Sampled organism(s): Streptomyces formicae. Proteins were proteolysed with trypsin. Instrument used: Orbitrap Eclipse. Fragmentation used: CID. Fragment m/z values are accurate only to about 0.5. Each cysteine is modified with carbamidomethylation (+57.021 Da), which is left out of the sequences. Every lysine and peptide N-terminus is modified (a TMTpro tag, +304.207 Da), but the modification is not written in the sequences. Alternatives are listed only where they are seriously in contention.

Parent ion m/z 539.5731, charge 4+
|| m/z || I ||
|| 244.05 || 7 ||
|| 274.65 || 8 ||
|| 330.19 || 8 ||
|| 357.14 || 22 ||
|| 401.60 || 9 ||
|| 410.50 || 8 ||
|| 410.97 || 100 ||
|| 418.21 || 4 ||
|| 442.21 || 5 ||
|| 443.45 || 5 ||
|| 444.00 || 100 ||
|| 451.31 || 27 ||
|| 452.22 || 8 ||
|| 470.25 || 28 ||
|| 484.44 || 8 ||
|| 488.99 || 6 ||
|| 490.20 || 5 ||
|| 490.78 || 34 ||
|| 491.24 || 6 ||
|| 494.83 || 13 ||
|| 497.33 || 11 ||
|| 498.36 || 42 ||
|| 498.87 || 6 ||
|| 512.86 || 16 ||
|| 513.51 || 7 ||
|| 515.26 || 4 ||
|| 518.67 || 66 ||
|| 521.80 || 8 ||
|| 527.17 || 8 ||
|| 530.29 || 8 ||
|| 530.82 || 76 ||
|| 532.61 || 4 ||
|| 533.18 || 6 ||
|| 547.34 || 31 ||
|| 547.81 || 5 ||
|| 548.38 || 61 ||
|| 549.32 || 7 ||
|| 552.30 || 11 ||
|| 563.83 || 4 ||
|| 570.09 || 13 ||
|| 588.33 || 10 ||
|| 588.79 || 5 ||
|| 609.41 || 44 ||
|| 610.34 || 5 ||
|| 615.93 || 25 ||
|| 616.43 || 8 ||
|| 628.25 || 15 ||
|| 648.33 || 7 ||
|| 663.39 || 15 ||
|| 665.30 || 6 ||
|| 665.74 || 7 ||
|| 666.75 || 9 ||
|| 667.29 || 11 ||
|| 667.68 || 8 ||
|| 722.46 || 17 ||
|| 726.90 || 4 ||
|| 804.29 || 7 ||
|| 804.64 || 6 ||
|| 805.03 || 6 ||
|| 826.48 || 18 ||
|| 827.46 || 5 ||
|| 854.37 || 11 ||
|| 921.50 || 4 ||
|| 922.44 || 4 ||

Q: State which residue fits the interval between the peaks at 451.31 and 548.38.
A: Gap: 97.07 | Match: proline (P) | Residue mass: 97.05

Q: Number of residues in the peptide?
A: Peptide length = 11 residues.

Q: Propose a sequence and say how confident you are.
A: GKGEIHVYDPK
Estimated probability: 0.99

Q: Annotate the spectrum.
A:
274.65 y2^2
410.97 b6^3
444.00 b7^3
451.31 y1
452.22 y1 isotope
490.78 b4^2
498.36 b8^3
530.29 y2-H2O
547.34 b5^2
548.38 y2
549.32 y2 isotope
588.33 y7^2
615.93 b6^2
663.39 y3
804.64 b9^2
826.48 y4
827.46 y4 isotope

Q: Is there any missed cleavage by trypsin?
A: 1, located after K2.

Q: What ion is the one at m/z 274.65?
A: The ion y2^2 gives the peak at m/z 274.65; it corresponds to the last 2 residues (PK), charge 2+.

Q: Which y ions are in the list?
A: y1, y2, y3, y4 and y7.